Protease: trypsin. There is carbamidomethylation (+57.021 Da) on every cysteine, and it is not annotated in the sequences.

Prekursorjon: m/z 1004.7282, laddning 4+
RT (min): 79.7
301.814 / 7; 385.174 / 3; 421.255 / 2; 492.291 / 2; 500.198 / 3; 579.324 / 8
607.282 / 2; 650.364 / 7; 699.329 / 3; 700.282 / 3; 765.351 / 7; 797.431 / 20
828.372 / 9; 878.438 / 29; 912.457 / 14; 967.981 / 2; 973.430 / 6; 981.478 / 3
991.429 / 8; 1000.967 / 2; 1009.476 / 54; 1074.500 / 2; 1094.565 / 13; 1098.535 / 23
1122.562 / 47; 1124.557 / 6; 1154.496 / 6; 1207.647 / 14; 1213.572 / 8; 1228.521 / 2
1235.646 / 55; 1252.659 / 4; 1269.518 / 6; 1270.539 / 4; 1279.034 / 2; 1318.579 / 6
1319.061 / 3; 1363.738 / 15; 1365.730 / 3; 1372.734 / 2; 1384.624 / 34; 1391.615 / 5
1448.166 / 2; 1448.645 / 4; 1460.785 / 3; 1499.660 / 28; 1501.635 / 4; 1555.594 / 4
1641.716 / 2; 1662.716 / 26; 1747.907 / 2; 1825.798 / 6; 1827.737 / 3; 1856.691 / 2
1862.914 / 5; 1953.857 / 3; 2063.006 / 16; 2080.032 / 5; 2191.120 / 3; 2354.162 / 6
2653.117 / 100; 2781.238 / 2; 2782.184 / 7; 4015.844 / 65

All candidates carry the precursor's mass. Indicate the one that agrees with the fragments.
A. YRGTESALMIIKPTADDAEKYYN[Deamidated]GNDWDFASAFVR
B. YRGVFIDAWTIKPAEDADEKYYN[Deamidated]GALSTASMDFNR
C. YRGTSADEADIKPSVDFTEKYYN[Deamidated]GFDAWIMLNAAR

A, namely YRGTESALMIIKPTADDAEKYYN[Deamidated]GNDWDFASAFVR.

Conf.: 98%
Peaks accounted for: int(PTAD) at 385.174 | y3+ at 421.255 | y4+ at 492.291 | int(PTADD) at 500.198 | y5+ at 579.324 | b5+ at 607.282 | y6+ at 650.364 | b7+ at 765.351 | y7+ at 797.431 | b8+ at 878.438 | y8+ at 912.457 | a9+ at 981.478 | b9+ at 1009.476 | a10+ at 1094.565 | y9+ at 1098.535 | b10+ at 1122.562 | a11+ at 1207.647 | y10+ at 1213.572 | b11+ at 1235.646 | y23-NH3++ at 1318.579 | b12+ at 1363.738 | y12+ at 1384.624 | b13+ at 1460.785 | y13+ at 1499.660 | y14+ at 1662.716 | b16+ at 1747.907 | y15+ at 1825.798 | b17+ at 1862.914 | y16+ at 1953.857 | b19+ at 2063.006 | b20+ at 2191.120 | b21+ at 2354.162 | y23+ at 2653.117 | y24+ at 2781.238